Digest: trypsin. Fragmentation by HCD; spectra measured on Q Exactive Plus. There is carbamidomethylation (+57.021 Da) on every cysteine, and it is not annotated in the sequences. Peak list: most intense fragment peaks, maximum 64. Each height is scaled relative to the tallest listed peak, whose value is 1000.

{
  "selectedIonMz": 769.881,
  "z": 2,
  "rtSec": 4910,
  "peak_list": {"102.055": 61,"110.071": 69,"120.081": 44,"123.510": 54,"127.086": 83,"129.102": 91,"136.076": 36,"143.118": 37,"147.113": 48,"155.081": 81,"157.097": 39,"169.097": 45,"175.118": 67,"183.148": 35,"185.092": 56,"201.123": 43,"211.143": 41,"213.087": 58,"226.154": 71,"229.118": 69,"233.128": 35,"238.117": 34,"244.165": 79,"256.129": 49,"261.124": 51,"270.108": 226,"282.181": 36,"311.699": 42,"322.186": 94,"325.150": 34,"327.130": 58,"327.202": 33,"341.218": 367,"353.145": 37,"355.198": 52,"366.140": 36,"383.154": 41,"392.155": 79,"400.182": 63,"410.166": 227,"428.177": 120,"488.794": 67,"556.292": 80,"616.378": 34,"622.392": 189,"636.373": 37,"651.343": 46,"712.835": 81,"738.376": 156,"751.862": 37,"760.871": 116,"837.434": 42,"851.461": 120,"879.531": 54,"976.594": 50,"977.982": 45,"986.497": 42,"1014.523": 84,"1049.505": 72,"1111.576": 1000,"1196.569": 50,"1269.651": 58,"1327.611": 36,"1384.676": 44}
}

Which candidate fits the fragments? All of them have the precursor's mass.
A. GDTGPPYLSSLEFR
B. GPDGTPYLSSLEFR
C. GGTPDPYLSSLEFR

B

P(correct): 0.99
What each peak is: y1 at 175.118, y2 at 322.186, y5 at 651.343, y6 at 738.376, y7 at 851.461, y8 at 1014.523, y9 at 1111.576, y9++ at 556.292, y11 at 1269.651, y12 at 1384.676, b2 at 155.081, b3 at 270.108, b4 at 327.130, b5 at 428.177, b5-H2O at 410.166, a2 at 127.086, a5 at 400.182, precursor-H2O++ at 760.871, int. PD-CO at 185.092, int. LS at 201.123, int. PD at 213.087, int. PY-CO at 233.128, int. GTP-H2O at 238.117, int. GTP at 256.129, int. PY at 261.124, E immonium at 102.055, F immonium at 120.081, Y immonium at 136.076